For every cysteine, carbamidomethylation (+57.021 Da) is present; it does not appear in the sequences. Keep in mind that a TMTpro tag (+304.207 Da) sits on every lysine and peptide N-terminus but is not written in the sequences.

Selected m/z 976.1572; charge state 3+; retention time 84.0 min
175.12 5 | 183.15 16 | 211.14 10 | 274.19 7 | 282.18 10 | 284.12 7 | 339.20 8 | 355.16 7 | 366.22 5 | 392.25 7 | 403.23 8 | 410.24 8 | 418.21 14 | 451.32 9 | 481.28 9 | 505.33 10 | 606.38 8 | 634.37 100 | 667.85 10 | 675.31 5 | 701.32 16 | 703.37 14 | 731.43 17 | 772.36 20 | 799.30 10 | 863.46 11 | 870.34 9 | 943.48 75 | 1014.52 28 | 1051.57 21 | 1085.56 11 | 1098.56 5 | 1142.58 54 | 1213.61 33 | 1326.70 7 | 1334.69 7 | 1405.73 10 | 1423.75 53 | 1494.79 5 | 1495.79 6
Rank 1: SLEPPPGS(+79.97)PGEAPLAGAAPSLQDEVR (99%)
Chemical formula: C118[13C]7H202N31[15N]2O45P; Monoisotopic mass: 2925.4446 Da; Precursor mass error: +1.8 ppm; Matched intensity: 83%; Protein match: Coiled-coil domain-containing protein 88B (CCDC88B, A6NC98); Protein positions: 429-454
Fragment annotation:
175.12: y1
183.15: int(PL-28)
211.14: int(PL)
274.19: y2
282.18: int(APL)
284.12: int(PGE)
339.20: int(PLAG)
355.16: int(PGEA)
392.25: b1
403.23: y3
410.24: int(PLAGA)
481.28: int(PLAGAA)
505.33: b2
606.38: a3
634.37: b3
703.37: y14-18^2
731.43: b4
943.48: y8
1014.52: y9
1051.57: b8-98
1085.56: y10
1142.58: y11
1213.61: y12
1326.70: y13
1334.69: b11-98
1405.73: b12-98
1423.75: y14
1494.79: y15
1495.79: y15 iso1

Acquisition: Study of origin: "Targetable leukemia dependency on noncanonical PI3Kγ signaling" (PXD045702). The biological material was derived from Homo sapiens. Sample details: extract: phosphopeptide enrichment (Fe-NTA). Proteins were proteolysed with trypsin. Instrument: Orbitrap Fusion Lumos, HCD.